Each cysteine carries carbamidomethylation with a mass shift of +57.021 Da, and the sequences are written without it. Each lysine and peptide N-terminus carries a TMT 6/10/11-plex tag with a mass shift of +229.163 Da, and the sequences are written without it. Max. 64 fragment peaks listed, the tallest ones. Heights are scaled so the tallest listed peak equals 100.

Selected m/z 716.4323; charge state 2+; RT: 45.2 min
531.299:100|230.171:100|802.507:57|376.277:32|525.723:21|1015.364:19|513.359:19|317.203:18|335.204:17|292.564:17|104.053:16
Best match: SVDVPMVVK
Reliability: confident, 99%
Not ruled out: -
Mods: only the fixed ones
Chemical formula: C59[13C]8H116N12[15N]2O17S
Monoisotopic mass: 1430.8573 Da
Mass error: -5.0 ppm
Intensity explained: 78%
Backbone bonds with an ion: 4 of 8
Source protein: aldehyde dehydrogenase (NAD(+)) (aldh2.2, Q6TH48)
Location: 135-143
Neutral mass: 1430.850 Da
Termini: one end was not made by the enzyme
Ion assignments: 376.277 [y1]; 802.507 [y5]; 317.203 [b1]; 531.299 [b3]; 104.053 [immonium M]; 230.171 [tag ion]

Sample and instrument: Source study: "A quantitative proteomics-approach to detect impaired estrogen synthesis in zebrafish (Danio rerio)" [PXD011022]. Taxonomy: Danio rerio. Experimental condition: material: liver; time: 21 days exposure. Digestion enzyme: trypsin. Spectrometer: Q Exactive.